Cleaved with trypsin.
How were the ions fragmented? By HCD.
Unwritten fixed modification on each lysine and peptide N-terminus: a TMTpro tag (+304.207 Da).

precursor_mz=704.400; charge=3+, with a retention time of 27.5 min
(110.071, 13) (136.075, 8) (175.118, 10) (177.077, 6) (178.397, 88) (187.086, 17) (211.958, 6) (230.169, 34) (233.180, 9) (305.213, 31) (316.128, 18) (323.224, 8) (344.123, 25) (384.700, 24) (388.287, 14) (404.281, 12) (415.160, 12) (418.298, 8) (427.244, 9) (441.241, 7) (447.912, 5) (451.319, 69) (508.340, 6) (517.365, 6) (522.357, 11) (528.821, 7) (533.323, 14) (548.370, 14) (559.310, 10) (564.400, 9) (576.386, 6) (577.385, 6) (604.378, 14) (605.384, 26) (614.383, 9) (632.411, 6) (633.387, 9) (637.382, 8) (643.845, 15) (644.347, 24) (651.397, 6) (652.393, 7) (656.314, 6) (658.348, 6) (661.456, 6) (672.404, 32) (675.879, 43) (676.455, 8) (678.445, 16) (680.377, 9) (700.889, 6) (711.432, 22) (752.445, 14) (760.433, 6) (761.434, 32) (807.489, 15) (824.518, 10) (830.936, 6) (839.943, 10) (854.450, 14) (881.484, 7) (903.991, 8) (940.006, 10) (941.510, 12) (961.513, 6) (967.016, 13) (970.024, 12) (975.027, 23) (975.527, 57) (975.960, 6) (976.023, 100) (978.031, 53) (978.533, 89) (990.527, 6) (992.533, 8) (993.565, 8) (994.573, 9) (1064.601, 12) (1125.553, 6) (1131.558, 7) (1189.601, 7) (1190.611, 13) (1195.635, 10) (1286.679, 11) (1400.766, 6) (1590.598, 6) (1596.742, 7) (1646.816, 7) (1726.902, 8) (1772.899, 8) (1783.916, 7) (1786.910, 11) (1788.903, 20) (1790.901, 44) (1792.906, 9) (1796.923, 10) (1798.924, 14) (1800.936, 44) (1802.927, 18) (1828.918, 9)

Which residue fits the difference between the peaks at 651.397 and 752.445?
The distance between the peaks is 101.048, which fits the residue mass of threonine (T), 101.048.

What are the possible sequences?
VELDAERIETAEK (0.99)

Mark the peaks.
ion	m/z
y_1	451.319
y_3	651.397
y_4	752.445
y_5	881.484
y_6	994.573
y_9++	675.879
y_12++	854.450
b_1	404.281
b_2	533.323
b_4	761.434
b_6	961.513
b_7++	559.310
b_9++	680.377
b_12++	830.936
y_3-H2O	633.387
cleaved tag	305.213

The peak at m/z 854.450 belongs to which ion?
It is y_12++ at m/z 854.450: the last 12 residues (ELDAERIETAEK), charge 2+.

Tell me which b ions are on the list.
b1, b2, b4, b6, b7, b9 and b12.